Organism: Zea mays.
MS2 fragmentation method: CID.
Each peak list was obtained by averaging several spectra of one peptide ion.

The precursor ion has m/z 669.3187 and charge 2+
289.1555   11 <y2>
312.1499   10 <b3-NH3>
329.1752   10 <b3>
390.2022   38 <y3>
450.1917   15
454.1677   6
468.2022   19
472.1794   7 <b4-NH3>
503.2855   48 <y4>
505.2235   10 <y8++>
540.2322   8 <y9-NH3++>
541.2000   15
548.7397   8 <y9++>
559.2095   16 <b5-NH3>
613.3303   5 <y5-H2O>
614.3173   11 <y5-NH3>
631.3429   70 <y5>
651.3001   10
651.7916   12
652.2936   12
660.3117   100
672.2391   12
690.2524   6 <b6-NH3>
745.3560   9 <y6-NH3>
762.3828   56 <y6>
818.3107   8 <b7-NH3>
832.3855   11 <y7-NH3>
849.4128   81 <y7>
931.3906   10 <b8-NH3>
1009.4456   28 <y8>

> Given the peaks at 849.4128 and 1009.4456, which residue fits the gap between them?
Spacing 160.0328 -> cysteine (C) with carbamidomethylation, residue mass 160.0306.

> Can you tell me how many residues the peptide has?
A total of 11 residues.

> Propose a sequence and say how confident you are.
QISC(cam)SMQLTNR
Probability correct: 99%
Close rivals: n/a

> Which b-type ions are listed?
b3.